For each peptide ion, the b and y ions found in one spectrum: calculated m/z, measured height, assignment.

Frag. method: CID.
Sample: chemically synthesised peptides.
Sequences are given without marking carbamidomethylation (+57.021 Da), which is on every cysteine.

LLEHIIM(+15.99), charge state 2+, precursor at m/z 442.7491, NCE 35
166.053[78] = y1
227.175[22] = b2
247.142[3] = b4^2+
265.144[2] = y4^2+
279.137[22] = y2
303.684[2] = b5^2+
329.665[19] = y5^2+
356.218[3] = b3
360.226[5] = b6^2+
386.207[8] = y6^2+
392.221[8] = y3
493.277[7] = b4
529.280[5] = y4
606.361[26] = b5
658.323[69] = y5
719.445[100] = b6
771.407[13] = y6

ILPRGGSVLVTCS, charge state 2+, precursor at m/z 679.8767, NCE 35
227.175[5] = b2
266.081[12] = y2
367.128[31] = y3
447.282[2] = b9^2+
466.197[11] = y4
480.329[3] = b4
496.816[6] = b10^2+
518.266[2] = y10^2+
537.351[2] = b5
547.340[8] = b11^2+
566.793[100] = y11^2+
579.281[16] = y5
594.372[3] = b6
623.335[12] = y12^2+
627.355[40] = b12^2+
765.381[1] = y7
780.473[20] = b8
879.424[3] = y9
893.557[30] = b9
992.625[91] = b10
1093.673[26] = b11
1132.578[19] = y11

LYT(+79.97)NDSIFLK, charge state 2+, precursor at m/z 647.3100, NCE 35
260.197[22] = y2
277.155[26] = b2
304.194[4] = y5^2+
361.708[5] = y6^2+
407.265[94] = y3
418.729[4] = y7^2+
458.169[28] = b3
509.236[9] = y8^2+
520.349[27] = y4
572.212[28] = b4
590.768[100] = y9^2+
607.381[54] = y5
687.239[18] = b5
722.408[41] = y6
774.271[14] = b6
836.451[56] = y7
887.355[14] = b7
1017.465[68] = y8
1034.423[8] = b8
1147.507[15] = b9
1180.529[11] = y9